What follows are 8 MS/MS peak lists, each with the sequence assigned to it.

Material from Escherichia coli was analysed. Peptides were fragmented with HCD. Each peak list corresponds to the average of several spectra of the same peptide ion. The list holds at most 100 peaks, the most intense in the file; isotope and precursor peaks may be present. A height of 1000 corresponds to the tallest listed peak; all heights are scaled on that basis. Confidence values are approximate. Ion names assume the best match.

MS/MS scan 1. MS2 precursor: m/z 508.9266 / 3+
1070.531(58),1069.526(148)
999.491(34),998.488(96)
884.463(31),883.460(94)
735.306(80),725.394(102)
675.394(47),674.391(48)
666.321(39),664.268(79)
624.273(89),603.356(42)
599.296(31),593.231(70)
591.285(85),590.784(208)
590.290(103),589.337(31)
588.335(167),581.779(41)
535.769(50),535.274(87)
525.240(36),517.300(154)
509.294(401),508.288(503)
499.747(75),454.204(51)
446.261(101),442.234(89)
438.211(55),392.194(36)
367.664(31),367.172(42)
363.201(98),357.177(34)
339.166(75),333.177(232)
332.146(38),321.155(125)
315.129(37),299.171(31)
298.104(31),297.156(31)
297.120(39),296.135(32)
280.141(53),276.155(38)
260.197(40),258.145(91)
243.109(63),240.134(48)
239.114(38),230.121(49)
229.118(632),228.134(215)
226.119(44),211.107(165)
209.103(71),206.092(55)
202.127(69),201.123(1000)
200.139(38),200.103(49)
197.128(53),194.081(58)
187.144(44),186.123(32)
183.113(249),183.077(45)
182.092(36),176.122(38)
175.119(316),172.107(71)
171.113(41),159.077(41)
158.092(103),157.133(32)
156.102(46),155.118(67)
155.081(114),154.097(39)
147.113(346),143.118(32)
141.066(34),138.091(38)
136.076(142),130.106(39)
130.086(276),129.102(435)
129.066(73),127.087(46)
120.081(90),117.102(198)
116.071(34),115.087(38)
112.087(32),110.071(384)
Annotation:
* 147.113 = y1 +K
* 276.155 = y2 +E
* 333.177 = y3 +G
* 446.261 = y4 +I
* 517.300 = y5 +A
* 588.335 = y6 +A
* 725.394 = y7 +H
* 363.201 = y7^2+
* 883.460 = y9 +GT
* 442.234 = y9^2+
* 998.488 = y10 +D
* 499.747 = y10^2+
* 1069.526 = y11 +A
* 599.296 = y12^2+ +Q
* 229.118 = b2 +VE
* 129.102 = y1-H2O
* 130.086 = y1-NH3
* 258.145 = y2-H2O
* 590.290 = y12-H2O^2+
* 590.784 = y12-NH3^2+
* 211.107 = b2-H2O
* 201.123 = a2
* 141.066 = internal-GT-H2O
* 143.118 = internal-IG-CO
* 159.077 = internal-GT
* 171.113 = internal-IG
* 172.107 = internal-QA-CO
* 200.103 = internal-QA
* 200.139 = internal-VQ-CO
* 209.103 = internal-HA
* 228.134 = internal-VQ
* 239.114 = internal-TH
* 280.141 = internal-HAA
* 296.135 = internal-GTH
* 299.171 = internal-VQA
* 315.129 = internal-QAD
* 339.166 = internal-EVQ-H2O
* 357.177 = internal-EVQ
* 367.172 = internal-GTHA
* 110.071 = imm H
* 130.106 = y1-H2O iso1
* 202.127 = a2 iso1
* 230.121 = b2 iso1
* 589.337 = y6 iso1
* 591.285 = y12-NH3^2+ iso1
* 884.463 = y9 iso1
* 999.491 = y10 iso1
* 1070.531 = y11 iso1
Best candidate: VEVQADGTHAAIGEK (prob. 99%)
Order taken from the database: V1-E2, G7-T8

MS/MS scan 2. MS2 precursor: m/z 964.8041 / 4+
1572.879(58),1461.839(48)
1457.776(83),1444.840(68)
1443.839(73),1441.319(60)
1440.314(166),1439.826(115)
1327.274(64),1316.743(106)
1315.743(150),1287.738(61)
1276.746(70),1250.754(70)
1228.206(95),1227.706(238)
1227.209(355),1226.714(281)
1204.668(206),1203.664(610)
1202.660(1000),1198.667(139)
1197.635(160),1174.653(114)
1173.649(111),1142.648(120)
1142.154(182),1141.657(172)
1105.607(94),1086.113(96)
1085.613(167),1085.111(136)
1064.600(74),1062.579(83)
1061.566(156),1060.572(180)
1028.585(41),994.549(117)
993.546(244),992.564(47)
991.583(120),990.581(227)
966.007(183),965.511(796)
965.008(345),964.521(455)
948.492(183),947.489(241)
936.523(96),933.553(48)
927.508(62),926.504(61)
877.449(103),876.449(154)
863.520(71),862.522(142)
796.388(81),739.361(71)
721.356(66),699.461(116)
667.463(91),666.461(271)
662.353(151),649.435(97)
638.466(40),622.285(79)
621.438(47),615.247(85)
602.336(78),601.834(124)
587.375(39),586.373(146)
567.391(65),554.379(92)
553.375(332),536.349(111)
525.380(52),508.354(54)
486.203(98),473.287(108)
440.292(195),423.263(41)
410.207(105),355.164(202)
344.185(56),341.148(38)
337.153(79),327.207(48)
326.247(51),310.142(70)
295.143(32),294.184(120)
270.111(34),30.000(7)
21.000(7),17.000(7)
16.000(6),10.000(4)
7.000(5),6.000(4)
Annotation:
* 473.287 = y4
* 586.373 = y5 +L
* 699.461 = y6 +L
* 862.522 = y7 +Y
* 933.553 = y8 +A
* 990.581 = y9 +G
* 1105.607 = y10 +D
* 1202.660 = y11 +P
* 601.834 = y11^2+
* 1315.743 = y12 +L
* 1443.839 = y13 +K
* 1572.879 = y14 +E
* 1085.111 = y19^2+
* 1141.657 = y20^2+ +I
* 1226.714 = y22^2+ +GI
* 1439.826 = y26^2+
* 326.247 = b3 +VLI
* 440.292 = b4 +N
* 553.375 = b5 +L
* 666.461 = b6 +L
* 1461.839 = b14
* 423.263 = b4-NH3
* 536.349 = b5-NH3
* 649.435 = b6-NH3
* 1287.738 = b12-H2O
* 525.380 = a5
* 638.466 = a6
* 270.111 = internal-PDG
* 341.148 = internal-PDGA
* 410.207 = internal-PNTP
* 554.379 = b5 iso1
* 587.375 = y5 iso1
* 602.336 = y11^2+ iso1
* 667.463 = b6 iso1
* 863.520 = y7 iso1
* 991.583 = y9 iso1
* 1085.613 = y19^2+ iso1
* 1086.113 = y19^2+ iso2
* 1142.154 = y20^2+ iso1
* 1142.648 = y20^2+ iso2
* 1203.664 = y11 iso1
* 1204.668 = y11 iso2
* 1227.209 = y22^2+ iso1
* 1227.706 = y22^2+ iso2
* 1228.206 = y22^2+ iso3
* 1316.743 = y12 iso1
* 1440.314 = y26^2+ iso1
* 1444.840 = y13 iso1
Best candidate: VLINLLPNTPETVGIINQQLLEKLPDGAYLLNLAR (prob. 99%)
Order taken from the database: V1-I3, P7-T9, P10-V13, N17-L21, N32-R35

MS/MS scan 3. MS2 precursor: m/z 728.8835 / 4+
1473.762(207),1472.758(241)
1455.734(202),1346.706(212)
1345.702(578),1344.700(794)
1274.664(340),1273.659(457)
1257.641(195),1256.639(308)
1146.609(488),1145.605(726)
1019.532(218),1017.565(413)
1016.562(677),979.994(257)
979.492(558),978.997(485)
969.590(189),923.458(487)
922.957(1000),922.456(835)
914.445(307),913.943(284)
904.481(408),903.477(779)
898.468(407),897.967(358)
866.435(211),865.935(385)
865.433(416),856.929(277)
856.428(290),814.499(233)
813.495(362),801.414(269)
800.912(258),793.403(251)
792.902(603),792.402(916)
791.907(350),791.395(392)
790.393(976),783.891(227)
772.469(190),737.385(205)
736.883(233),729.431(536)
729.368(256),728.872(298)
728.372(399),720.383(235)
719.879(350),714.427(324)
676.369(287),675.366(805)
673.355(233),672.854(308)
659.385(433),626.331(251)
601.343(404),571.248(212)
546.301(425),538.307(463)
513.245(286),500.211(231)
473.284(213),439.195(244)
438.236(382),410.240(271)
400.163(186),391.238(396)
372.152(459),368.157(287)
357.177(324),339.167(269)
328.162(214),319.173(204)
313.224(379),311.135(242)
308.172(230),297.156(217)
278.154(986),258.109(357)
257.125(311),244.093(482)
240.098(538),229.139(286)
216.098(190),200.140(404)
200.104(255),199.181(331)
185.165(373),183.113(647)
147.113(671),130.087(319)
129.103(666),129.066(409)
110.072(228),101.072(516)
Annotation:
* 319.173 = y3 +SGR
* 546.301 = y5 +NI
* 659.385 = y6 +L
* 772.469 = y7 +L
* 1019.532 = y9 +SC(+57.02)
* 308.172 = b3 +VAH
* 719.879 = b12^2+
* 897.967 = b16^2+
* 244.093 = internal-GAD
* 357.177 = internal-IGAD
* 673.355 = internal-PEYLIG
* 110.072 = imm H
* 720.383 = b12^2+ iso1
* 898.468 = b16^2+ iso1
Best candidate: VAHLMEVRPEYLIGADVSC(+57.02)LLNISGR (prob. 99%)
Order taken from the database: V1-H3, L4-L12, I13-D16, S18-C19, N22-I23, S24-R26

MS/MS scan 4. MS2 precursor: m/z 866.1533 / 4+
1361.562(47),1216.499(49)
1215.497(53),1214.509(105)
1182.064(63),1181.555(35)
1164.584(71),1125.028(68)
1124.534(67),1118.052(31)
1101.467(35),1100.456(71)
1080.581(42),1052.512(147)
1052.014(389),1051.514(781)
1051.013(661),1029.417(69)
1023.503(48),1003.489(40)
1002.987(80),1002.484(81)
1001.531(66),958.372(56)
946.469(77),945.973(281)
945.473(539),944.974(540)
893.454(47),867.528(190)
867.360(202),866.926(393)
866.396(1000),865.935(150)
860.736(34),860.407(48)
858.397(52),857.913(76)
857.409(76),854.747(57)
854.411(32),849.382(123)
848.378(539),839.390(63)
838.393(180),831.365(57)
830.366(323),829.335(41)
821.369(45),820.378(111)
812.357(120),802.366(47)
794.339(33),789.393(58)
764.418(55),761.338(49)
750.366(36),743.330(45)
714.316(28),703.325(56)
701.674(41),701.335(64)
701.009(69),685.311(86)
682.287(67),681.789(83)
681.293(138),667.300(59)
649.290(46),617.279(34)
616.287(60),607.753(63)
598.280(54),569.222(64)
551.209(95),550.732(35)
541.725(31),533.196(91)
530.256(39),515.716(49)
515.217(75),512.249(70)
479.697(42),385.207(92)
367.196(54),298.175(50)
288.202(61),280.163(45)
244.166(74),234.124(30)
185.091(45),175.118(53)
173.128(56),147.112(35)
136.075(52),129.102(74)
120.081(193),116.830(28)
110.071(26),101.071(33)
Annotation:
* 175.118 = y1 +R
* 288.202 = y2 +L
* 764.418 = y6
* 893.454 = y7 +E
* 789.393 = y13^2+
* 944.974 = y16^2+ +PVD
* 1002.484 = y17^2+ +D
* 1051.013 = y18^2+ +P
* 701.009 = y18^3+
* 1124.534 = y19^2+ +F
* 1181.555 = y20^2+ +N
* 714.316 = b6
* 829.335 = b7 +D
* 958.372 = b8 +E
* 479.697 = b8^2+
* 1029.417 = b9 +A
* 515.217 = b9^2+
* 1100.456 = b10 +A
* 550.732 = b10^2+
* 1214.509 = b11 +N
* 607.753 = b11^2+
* 1361.562 = b12 +F
* 681.293 = b12^2+
* 667.300 = y11-NH3^2+
* 838.393 = y14-NH3^2+
* 541.725 = b10-H2O^2+
* 173.128 = a2
* 101.071 = imm Q
* 110.071 = imm H
* 120.081 = imm F
* 515.716 = b9^2+ iso1
* 681.789 = b12^2+ iso1
* 682.287 = b12^2+ iso2
* 701.335 = y18^3+ iso1
* 701.674 = y18^3+ iso2
* 945.473 = y16^2+ iso1
* 945.973 = y16^2+ iso2
* 946.469 = y16^2+ iso3
* 1002.987 = y17^2+ iso1
* 1003.489 = y17^2+ iso2
* 1051.514 = y18^2+ iso1
* 1052.014 = y18^2+ iso2
* 1052.512 = y18^2+ iso3
* 1101.467 = b10 iso1
* 1125.028 = y19^2+ iso1
* 1182.064 = y20^2+ iso1
* 1215.497 = b11 iso1
* 1216.499 = b11 iso2
Best candidate: TVTHM(+15.99)QDEAANFPDPVDRAAQEEEFSLELR (prob. 90%)
Order taken from the database: T1-Q6, P15-D17, R18-E23, F25-E28

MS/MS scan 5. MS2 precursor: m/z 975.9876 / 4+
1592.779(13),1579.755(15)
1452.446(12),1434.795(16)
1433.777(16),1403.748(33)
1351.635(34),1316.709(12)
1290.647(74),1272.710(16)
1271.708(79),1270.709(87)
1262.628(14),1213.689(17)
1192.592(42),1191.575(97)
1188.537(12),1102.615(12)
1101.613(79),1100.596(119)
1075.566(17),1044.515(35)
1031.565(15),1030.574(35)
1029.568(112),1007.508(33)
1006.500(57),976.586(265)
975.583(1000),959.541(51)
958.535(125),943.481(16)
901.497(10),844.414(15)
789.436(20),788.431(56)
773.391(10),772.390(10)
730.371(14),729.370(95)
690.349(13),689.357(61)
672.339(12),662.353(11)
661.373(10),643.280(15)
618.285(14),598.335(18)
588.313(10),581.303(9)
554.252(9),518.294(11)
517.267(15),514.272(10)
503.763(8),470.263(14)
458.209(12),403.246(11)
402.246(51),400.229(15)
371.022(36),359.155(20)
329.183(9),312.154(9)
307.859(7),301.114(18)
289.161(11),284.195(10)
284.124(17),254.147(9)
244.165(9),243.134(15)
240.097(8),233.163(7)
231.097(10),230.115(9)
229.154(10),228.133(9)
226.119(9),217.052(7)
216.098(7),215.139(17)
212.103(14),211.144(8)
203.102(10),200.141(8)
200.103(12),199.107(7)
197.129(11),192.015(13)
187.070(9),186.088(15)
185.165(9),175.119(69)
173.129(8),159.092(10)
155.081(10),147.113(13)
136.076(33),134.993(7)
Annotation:
* 175.119 = y1 +R
* 289.161 = y2 +N
* 402.246 = y3 +L
* 517.267 = y4 +D
* 588.313 = y5 +A
* 689.357 = y6 +T
* 788.431 = y7 +V
* 901.497 = y8 +I
* 958.535 = y9 +G
* 1029.568 = y10 +A
* 1100.596 = y11 +A
* 1213.689 = y12 +L
* 1270.709 = y13 +G
* 1433.777 = y14 +Y
* 672.339 = y6-NH3
* 598.335 = y12-H2O^2+
* 1044.515 = y20-H2O^2+
* 186.088 = internal-AN
* 187.070 = internal-AD
* 197.129 = internal-LT-H2O
* 200.103 = internal-AAG
* 200.141 = internal-LN-CO
* 215.139 = internal-LT
* 228.133 = internal-LN
* 301.114 = internal-AND
* 136.076 = imm Y
* 403.246 = y3 iso1
* 690.349 = y6 iso1
* 789.436 = y7 iso1
* 959.541 = y9 iso1
* 1030.574 = y10 iso1
* 1031.565 = y10 iso2
* 1101.613 = y11 iso1
* 1102.615 = y11 iso2
* 1271.708 = y13 iso1
* 1272.710 = y13 iso2
* 1434.795 = y14 iso1
Best candidate: VM(+15.99)SILTYESEEEVIRRANDTDYGLAAGIVTADLNR (prob. 90%)
Order taken from the database: V1-D21

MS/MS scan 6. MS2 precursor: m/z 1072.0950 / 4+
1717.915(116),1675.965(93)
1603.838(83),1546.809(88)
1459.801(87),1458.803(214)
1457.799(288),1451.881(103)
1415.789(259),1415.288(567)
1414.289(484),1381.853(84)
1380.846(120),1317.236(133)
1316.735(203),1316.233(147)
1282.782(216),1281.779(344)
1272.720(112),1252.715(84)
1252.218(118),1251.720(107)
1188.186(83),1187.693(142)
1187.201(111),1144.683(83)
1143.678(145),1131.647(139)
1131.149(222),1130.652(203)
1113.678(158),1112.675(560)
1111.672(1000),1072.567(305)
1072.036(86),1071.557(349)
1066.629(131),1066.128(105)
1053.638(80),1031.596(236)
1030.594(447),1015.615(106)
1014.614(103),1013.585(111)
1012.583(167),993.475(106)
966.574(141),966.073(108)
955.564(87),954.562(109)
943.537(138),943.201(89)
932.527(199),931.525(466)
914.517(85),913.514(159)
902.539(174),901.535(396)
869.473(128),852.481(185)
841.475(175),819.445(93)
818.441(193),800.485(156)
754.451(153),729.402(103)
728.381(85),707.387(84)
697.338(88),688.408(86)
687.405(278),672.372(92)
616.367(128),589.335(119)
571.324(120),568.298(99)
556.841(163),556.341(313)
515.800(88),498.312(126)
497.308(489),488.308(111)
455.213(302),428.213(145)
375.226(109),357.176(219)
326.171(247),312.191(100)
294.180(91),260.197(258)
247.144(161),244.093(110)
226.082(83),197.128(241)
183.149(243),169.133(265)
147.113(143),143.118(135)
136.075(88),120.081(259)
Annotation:
* 147.113 = y1 +K
* 260.197 = y2 +I
* 375.226 = y3 +D
* 488.308 = y4 +L
* 616.367 = y5 +Q
* 687.405 = y6 +A
* 800.485 = y7 +L
* 901.535 = y8 +T
* 1014.614 = y9 +I
* 1111.672 = y10 +P
* 556.341 = y10^2+
* 1281.779 = y12 +GL
* 1380.846 = y13 +V
* 1451.881 = y14 +A
* 1675.965 = y16 +SH
* 966.073 = y19^2+ +AAL
* 1066.128 = y21^2+ +TV
* 1130.652 = y22^2+ +E
* 1187.201 = y23^2+ +I
* 1251.720 = y24^2+ +E
* 1316.233 = y25^2+ +E
* 1414.289 = y27^2+ +PV
* 943.201 = y27^3+
* 589.335 = b6
* 818.441 = b8 +TQ
* 931.525 = b9 +L
* 1030.594 = b10 +V
* 1143.678 = b11 +L
* 1272.720 = b12 +E
* 571.324 = b6-H2O
* 672.372 = b7-H2O
* 913.514 = b9-H2O
* 1012.583 = b10-H2O
* 143.118 = a2
* 169.133 = internal-PV-CO
* 197.128 = internal-PV
* 294.180 = internal-PIT-H2O
* 312.191 = internal-PIT
* 326.171 = internal-PVE
* 357.176 = internal-QLD
* 428.213 = internal-AQLD
* 455.213 = internal-PVEE
* 568.298 = internal-PVEEI
* 697.338 = internal-PVEEIE
* 120.081 = imm F
* 556.841 = y10^2+ iso1
* 688.408 = y6 iso1
* 819.445 = b8 iso1
* 902.539 = y8 iso1
* 914.517 = b9-H2O iso1
* 932.527 = b9 iso1
* 943.537 = y27^3+ iso1
* 966.574 = y19^2+ iso1
* 1013.585 = b10-H2O iso1
* 1015.615 = y9 iso1
* 1031.596 = b10 iso1
* 1066.629 = y21^2+ iso1
* 1112.675 = y10 iso1
* 1113.678 = y10 iso2
* 1131.149 = y22^2+ iso1
* 1131.647 = y22^2+ iso2
* 1144.683 = b11 iso1
* 1187.693 = y23^2+ iso1
* 1188.186 = y23^2+ iso2
* 1252.218 = y24^2+ iso1
* 1252.715 = y24^2+ iso2
* 1282.782 = y12 iso1
* 1316.735 = y25^2+ iso1
* 1317.236 = y25^2+ iso2
* 1381.853 = y13 iso1
Best candidate: VAFGTLTQLVLEN(+0.98)APVEEIETVAALSHAVGLPITLAQLDIK (prob. 99%)
Order taken from the database: V1-L6, T7-Q8, N13-A14, P15-V16, T21-V22, A23-L25, S26-H27, G30-L31

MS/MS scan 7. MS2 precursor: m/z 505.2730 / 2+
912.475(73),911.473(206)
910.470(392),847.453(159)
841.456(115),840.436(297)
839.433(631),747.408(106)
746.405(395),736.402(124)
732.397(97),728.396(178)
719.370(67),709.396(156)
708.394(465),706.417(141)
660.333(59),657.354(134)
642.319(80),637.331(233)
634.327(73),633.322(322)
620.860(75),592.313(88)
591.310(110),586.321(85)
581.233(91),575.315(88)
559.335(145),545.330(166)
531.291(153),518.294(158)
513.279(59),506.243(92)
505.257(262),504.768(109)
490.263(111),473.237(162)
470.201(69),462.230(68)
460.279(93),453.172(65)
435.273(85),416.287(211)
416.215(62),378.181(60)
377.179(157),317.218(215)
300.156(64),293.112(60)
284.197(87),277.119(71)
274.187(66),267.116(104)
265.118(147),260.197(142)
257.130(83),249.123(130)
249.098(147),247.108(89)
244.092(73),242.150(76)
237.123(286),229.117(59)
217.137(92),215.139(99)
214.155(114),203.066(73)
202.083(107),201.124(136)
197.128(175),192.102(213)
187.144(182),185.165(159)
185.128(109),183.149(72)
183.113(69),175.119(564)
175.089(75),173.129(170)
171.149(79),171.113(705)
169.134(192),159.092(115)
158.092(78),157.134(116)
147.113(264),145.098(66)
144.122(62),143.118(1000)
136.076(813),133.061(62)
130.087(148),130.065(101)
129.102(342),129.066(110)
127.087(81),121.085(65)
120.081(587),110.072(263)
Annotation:
* 147.113 = y1 +K
* 260.197 = y2 +L
* 317.218 = y3 +G
* 416.287 = y4 +V
* 545.330 = y5 +E
* 708.394 = y6 +Y
* 839.433 = y7 +M
* 910.470 = y8 +A
* 171.113 = b2 +VA
* 129.102 = y1-H2O
* 130.087 = y1-NH3
* 143.118 = a2
* 136.076 = imm Y
* 144.122 = a2 iso1
* 709.396 = y6 iso1
* 840.436 = y7 iso1
* 911.473 = y8 iso1
* 912.475 = y8 iso2
Best candidate: VAMYEVGLK (prob. 99%)
Order taken from the database: none

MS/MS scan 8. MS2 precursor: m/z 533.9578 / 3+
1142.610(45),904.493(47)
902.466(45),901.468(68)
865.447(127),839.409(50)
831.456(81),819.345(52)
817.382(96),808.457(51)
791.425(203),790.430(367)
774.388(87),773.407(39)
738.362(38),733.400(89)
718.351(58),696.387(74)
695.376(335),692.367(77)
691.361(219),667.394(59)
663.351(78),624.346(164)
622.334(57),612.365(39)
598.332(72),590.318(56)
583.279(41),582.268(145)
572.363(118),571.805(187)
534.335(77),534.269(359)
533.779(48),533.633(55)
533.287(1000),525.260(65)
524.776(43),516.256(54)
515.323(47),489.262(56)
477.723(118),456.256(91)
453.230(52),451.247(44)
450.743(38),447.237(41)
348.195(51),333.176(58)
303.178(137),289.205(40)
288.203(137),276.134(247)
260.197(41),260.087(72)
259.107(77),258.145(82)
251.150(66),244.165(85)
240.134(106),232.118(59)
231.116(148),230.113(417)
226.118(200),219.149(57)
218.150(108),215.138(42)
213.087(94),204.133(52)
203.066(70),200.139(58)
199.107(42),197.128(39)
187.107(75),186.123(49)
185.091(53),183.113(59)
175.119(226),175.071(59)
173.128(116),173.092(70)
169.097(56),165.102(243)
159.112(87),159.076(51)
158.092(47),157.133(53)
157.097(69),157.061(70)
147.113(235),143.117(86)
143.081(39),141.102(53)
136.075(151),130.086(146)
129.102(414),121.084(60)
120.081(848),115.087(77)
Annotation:
* 147.113 = y1 +K
* 218.150 = y2 +A
* 333.176 = y3 +N(+0.98)
* 831.456 = y8
* 1142.610 = y11 +PN(+0.98)V
* 571.805 = y11^2+
* 622.334 = y12^2+ +T
* 157.097 = b2 +VG
* 258.145 = b3 +T
* 130.086 = y1-NH3
* 200.139 = y2-H2O
* 663.351 = y13-NH3^2+
* 240.134 = b3-H2O
* 129.102 = a2
Best candidate: VGTVTPN(+0.98)VAEAVKN(+0.98)AK (prob. 99%)
Order taken from the database: V1-G2, P6-V8, A9-K13